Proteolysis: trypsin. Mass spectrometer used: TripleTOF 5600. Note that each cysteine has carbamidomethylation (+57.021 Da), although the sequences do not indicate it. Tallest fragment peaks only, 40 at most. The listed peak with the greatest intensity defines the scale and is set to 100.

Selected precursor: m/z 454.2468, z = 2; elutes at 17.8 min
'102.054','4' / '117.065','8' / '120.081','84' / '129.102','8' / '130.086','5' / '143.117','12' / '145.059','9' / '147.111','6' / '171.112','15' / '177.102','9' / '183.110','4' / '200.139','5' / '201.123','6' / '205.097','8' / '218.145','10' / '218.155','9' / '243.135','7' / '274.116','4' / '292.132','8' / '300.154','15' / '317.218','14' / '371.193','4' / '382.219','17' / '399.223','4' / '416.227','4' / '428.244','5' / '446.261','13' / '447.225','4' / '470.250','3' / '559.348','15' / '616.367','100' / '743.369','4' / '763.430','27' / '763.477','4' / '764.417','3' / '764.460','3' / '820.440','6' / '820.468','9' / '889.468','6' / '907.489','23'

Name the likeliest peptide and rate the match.
SGFGLEVAK
Probability correct: 0.99
Lower-ranked matches: none

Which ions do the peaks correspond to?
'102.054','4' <imm E> / '117.065','8' <a2> / '120.081','84' <imm F> / '129.102','8' <y1-H2O> / '130.086','5' <y1-NH3> / '143.117','12' <int(GL-CO)> / '145.059','9' <b2> / '147.111','6' <y1> / '171.112','15' <int(GL)> / '177.102','9' <int(GF-CO)> / '183.110','4' <unassigned> / '200.139','5' <y2-H2O> / '201.123','6' <y2-NH3> / '205.097','8' <int(GF)> / '218.145','10' <unassigned> / '218.155','9' <unassigned> / '243.135','7' <int(LE)> / '274.116','4' <b3-H2O> / '292.132','8' <b3> / '300.154','15' <int(GLE)> / '317.218','14' <y3> / '371.193','4' <unassigned> / '382.219','17' <y7²⁺> / '399.223','4' <int(GLEV)> / '416.227','4' <unassigned> / '428.244','5' <y4-H2O> / '446.261','13' <y4> / '447.225','4' <int(FGLE)> / '470.250','3' <unassigned> / '559.348','15' <y5> / '616.367','100' <y6> / '743.369','4' <b8-H2O> / '763.430','27' <y7> / '763.477','4' <unassigned> / '764.417','3' <unassigned> / '764.460','3' <unassigned> / '820.440','6' <unassigned> / '820.468','9' <y8> / '889.468','6' <unassigned> / '907.489','23' <p>

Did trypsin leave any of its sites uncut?
It has none.

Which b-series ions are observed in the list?
b2 and b3.

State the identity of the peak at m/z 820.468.
Identity of m/z 820.468: y8 - the last 8 residues (GFGLEVAK), charge 1+.